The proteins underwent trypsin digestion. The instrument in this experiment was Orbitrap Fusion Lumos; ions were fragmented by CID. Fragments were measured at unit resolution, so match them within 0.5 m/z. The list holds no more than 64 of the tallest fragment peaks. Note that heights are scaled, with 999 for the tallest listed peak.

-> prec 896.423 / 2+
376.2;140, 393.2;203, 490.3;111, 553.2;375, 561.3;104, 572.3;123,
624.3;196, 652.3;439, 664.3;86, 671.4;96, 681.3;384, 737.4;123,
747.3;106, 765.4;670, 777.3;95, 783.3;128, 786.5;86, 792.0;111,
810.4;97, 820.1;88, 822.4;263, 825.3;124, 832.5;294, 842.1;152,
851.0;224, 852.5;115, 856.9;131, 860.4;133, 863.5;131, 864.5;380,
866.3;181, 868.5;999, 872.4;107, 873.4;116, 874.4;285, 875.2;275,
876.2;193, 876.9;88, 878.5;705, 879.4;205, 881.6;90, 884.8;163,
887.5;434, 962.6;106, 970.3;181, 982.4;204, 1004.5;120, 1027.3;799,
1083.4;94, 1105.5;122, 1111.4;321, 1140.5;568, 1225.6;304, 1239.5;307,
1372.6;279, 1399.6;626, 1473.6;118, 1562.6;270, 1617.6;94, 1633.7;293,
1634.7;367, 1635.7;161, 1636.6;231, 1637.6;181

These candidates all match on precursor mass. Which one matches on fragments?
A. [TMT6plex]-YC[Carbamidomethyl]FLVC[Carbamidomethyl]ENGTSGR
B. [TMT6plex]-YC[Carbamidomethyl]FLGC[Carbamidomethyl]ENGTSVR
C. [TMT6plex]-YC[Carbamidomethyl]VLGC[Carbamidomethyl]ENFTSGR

Candidate C.

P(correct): 99%
Assignments:
m/z 393.2: b1
m/z 553.2: b2
m/z 624.3: a3
m/z 652.3: b3
m/z 664.3: y6-NH3
m/z 681.3: y6
m/z 737.4: a4
m/z 747.3: b4-H2O
m/z 765.4: b4
m/z 810.4: y7
m/z 822.4: b5
m/z 887.5: p-H2O++
m/z 970.3: y8
m/z 982.4: b6
m/z 1027.3: y9
m/z 1111.4: b7
m/z 1140.5: y10
m/z 1225.6: b8
m/z 1239.5: y11
m/z 1372.6: b9
m/z 1399.6: y12
m/z 1473.6: b10
m/z 1617.6: b12